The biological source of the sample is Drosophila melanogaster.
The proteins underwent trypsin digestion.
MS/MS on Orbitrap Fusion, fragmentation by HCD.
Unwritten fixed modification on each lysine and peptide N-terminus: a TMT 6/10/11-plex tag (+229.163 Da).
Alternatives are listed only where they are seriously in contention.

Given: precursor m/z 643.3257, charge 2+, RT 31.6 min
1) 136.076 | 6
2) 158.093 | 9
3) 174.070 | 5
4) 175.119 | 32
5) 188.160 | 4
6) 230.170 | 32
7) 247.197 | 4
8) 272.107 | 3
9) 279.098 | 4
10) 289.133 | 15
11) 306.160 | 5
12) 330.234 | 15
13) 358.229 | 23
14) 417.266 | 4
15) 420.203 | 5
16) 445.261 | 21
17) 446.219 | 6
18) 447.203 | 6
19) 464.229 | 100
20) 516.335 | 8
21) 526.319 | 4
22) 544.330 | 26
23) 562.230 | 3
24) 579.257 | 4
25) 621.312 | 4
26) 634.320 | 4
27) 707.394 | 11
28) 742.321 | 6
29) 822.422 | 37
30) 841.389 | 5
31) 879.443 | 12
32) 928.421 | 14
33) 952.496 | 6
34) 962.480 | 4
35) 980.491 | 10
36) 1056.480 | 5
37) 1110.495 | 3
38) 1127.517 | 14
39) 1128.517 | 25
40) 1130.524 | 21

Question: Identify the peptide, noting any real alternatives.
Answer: QSVYDGTMR (high)

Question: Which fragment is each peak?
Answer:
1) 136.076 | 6 [imm. Y]
2) 158.093 | 9 [y1-NH3]
3) 174.070 | 5 [?]
4) 175.119 | 32 [y1]
5) 188.160 | 4 [?]
6) 230.170 | 32 [tag ion]
7) 247.197 | 4 [?]
8) 272.107 | 3 [?]
9) 279.098 | 4 [internal YD]
10) 289.133 | 15 [y2-NH3]
11) 306.160 | 5 [y2]
12) 330.234 | 15 [a1]
13) 358.229 | 23 [b1]
14) 417.266 | 4 [a2]
15) 420.203 | 5 [?]
16) 445.261 | 21 [b2]
17) 446.219 | 6 [y4-H2O]
18) 447.203 | 6 [y4-NH3]
19) 464.229 | 100 [y4]
20) 516.335 | 8 [a3]
21) 526.319 | 4 [b3-H2O]
22) 544.330 | 26 [b3]
23) 562.230 | 3 [y5-NH3]
24) 579.257 | 4 [y5]
25) 621.312 | 4 [?]
26) 634.320 | 4 [p-H2O 2+]
27) 707.394 | 11 [b4]
28) 742.321 | 6 [y6]
29) 822.422 | 37 [b5]
30) 841.389 | 5 [y7]
31) 879.443 | 12 [b6]
32) 928.421 | 14 [y8]
33) 952.496 | 6 [a7]
34) 962.480 | 4 [b7-H2O]
35) 980.491 | 10 [b7]
36) 1056.480 | 5 [?]
37) 1110.495 | 3 [?]
38) 1127.517 | 14 [?]
39) 1128.517 | 25 [?]
40) 1130.524 | 21 [?]

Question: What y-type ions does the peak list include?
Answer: y1, y2, y4, y5, y6, y7 and y8.